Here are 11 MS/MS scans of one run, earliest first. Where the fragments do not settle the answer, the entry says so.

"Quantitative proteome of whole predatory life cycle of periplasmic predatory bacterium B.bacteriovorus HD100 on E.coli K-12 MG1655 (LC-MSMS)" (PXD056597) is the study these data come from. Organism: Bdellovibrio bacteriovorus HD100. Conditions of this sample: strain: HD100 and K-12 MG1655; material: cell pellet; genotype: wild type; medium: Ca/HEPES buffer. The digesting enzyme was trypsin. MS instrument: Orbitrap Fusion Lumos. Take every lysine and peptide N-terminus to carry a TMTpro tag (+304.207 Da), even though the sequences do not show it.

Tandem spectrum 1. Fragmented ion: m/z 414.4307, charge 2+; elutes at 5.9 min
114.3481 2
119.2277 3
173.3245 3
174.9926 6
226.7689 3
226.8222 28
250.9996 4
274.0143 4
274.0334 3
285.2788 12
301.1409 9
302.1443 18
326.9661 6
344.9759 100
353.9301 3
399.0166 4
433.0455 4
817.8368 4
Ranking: no reliable match

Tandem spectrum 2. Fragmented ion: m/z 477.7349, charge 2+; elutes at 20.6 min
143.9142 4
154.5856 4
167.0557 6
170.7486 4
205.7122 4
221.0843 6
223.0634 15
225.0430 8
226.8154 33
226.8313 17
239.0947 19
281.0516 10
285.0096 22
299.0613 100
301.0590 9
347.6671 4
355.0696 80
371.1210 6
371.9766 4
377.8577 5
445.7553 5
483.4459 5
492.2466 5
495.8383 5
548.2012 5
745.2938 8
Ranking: unassigned

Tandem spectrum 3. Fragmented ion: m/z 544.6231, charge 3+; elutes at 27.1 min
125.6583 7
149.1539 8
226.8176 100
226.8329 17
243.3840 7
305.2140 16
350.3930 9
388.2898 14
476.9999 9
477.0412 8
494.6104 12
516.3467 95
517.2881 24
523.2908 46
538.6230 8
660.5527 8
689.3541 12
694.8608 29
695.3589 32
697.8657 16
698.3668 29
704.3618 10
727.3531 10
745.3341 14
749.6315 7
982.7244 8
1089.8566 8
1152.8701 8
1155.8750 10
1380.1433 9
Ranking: not identified

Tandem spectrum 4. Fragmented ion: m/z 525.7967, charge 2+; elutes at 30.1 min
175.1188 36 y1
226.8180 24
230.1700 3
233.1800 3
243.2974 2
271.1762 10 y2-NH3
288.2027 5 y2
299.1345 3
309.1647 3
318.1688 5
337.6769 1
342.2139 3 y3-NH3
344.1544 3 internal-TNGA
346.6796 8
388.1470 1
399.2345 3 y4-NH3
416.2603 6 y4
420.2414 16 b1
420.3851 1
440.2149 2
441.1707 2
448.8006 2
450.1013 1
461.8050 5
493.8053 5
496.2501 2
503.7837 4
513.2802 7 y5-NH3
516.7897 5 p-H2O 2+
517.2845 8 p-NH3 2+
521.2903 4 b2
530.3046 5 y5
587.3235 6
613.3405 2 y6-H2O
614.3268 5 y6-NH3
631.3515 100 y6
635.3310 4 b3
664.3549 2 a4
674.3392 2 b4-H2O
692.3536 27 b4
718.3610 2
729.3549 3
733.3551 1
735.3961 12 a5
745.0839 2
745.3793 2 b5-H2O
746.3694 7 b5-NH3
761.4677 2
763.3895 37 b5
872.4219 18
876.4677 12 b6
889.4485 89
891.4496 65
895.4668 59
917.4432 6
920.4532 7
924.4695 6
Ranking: {"DTNGALR": "strong, 95%"}
Formula: C37[13C]7H76N12[15N]2O15
Matched intensity: 49%

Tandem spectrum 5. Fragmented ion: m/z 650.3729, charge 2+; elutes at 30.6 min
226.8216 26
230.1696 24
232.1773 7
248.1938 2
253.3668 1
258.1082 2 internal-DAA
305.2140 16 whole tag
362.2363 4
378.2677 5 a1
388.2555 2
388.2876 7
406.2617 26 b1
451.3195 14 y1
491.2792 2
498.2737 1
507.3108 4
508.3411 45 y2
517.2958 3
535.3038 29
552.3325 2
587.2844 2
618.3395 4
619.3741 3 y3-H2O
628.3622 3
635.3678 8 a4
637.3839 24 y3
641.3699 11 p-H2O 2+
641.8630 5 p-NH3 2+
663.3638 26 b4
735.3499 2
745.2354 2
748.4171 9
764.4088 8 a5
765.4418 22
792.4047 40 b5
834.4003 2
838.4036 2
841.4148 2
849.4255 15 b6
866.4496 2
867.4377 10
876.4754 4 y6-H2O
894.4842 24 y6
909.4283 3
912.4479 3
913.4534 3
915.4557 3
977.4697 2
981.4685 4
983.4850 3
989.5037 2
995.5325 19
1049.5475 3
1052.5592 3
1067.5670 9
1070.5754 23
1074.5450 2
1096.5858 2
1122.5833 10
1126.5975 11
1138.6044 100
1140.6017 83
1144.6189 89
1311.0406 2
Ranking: {"TDAAEGK": "very weak, 35%"}

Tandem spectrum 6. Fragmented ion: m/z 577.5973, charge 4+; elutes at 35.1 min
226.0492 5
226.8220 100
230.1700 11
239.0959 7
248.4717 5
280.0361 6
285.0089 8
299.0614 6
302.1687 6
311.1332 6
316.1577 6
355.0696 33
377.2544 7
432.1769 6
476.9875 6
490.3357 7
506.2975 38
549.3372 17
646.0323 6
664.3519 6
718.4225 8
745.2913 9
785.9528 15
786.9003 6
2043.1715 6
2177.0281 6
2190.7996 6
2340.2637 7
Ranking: no confident match

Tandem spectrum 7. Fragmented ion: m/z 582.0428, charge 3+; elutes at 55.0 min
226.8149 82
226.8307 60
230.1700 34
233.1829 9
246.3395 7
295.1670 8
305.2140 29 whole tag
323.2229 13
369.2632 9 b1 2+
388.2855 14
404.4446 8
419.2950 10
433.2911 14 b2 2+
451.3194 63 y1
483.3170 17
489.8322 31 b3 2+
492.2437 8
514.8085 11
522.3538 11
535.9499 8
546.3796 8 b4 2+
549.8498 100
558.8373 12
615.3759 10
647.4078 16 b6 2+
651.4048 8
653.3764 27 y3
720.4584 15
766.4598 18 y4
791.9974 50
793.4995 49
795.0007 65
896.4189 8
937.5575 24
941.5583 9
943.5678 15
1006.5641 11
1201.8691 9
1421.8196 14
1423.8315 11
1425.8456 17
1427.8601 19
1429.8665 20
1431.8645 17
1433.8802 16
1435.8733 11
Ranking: {"KQLLSDK": "moderate, 65%"}

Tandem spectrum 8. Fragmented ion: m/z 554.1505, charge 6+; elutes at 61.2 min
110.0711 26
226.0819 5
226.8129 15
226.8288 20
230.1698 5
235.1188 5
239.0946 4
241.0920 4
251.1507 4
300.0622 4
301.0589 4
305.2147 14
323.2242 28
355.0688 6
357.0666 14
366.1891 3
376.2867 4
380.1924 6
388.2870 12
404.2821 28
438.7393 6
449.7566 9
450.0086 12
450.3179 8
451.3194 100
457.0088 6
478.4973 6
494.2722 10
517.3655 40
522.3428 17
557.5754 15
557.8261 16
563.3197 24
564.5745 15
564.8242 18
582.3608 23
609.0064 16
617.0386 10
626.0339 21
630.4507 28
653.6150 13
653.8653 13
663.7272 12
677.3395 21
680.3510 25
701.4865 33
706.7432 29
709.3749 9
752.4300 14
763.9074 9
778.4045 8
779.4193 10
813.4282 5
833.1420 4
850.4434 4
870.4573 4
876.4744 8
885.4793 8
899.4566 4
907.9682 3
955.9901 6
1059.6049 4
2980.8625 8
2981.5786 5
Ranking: unidentified

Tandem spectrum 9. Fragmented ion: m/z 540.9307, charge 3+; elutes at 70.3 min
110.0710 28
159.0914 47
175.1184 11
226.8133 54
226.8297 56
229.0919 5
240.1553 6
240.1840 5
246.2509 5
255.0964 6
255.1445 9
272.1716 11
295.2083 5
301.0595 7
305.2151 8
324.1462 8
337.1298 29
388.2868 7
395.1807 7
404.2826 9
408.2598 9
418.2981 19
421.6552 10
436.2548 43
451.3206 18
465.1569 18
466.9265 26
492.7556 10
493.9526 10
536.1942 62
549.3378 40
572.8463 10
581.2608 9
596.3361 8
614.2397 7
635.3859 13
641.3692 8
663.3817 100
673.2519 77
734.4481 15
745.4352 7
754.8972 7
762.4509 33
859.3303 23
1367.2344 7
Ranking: no reliable match

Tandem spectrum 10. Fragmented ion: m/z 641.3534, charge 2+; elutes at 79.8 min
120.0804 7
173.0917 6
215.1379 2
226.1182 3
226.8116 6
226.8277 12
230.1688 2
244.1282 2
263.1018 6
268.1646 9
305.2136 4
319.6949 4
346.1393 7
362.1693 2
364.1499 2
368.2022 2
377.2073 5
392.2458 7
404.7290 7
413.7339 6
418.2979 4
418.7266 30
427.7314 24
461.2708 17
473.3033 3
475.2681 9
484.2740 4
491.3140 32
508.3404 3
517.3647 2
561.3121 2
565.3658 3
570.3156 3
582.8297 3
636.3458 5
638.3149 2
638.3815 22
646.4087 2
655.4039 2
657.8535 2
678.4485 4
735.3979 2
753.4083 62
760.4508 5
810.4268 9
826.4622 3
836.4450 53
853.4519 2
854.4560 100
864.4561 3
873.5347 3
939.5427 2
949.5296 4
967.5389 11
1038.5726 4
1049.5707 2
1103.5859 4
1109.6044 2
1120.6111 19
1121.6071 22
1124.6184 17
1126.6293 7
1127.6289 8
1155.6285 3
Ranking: no confident match
Seems to contain ions of: LVENLFSR (2+, m/z 641.38): 517.3647 = b2, 636.3458 = y5, 646.4087 = b3, 760.4508 = b4, 864.4561 = y7, 873.5347 = b5

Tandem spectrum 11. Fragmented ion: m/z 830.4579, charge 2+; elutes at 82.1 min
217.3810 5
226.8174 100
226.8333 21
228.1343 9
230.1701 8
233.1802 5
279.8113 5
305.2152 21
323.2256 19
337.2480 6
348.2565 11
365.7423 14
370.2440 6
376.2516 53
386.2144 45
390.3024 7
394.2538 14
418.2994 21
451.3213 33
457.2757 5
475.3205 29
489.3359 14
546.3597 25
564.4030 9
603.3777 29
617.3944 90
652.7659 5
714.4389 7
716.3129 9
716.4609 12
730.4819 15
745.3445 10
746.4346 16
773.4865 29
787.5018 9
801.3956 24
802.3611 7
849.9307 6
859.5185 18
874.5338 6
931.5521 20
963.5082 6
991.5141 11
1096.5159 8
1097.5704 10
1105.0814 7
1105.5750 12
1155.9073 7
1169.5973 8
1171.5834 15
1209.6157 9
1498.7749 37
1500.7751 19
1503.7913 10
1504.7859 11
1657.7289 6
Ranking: none found